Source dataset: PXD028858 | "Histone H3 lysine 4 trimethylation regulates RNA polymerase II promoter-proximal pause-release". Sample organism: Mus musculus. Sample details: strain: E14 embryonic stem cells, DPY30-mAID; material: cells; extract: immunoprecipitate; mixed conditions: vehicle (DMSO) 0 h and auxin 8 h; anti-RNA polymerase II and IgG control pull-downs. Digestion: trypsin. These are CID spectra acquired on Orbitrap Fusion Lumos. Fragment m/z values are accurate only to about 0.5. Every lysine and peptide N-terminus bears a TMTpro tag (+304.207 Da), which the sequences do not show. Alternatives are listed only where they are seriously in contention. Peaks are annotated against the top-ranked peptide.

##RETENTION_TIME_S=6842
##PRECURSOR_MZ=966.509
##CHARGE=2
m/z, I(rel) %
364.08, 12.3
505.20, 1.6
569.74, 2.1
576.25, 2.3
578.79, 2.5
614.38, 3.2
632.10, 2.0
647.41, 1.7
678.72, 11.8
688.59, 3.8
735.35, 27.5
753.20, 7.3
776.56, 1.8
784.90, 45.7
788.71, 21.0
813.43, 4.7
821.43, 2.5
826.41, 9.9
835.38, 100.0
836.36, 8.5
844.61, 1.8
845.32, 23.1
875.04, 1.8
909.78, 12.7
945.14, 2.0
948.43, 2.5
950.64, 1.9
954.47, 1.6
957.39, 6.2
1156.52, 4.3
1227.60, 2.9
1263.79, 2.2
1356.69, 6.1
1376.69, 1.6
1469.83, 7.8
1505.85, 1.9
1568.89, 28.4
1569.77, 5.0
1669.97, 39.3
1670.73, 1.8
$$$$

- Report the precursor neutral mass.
  Subtract 1.00728 from the m/z and multiply the result by 2: 1931.003 Da.

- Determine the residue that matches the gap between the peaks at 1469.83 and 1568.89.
  The residue mass of valine (V) is 99.07, which matches the gap of 99.06.

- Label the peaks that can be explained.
  364.08 -> y3, 647.41 -> b4, 957.39 -> precursor-18^2+, 1156.52 -> b8, 1227.60 -> b9, 1469.83 -> b11, 1568.89 -> b12, 1569.77 -> b12 13C, 1669.97 -> b13

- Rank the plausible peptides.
  1) SIAANM[Oxidation]TFAEIVTPF (0.99)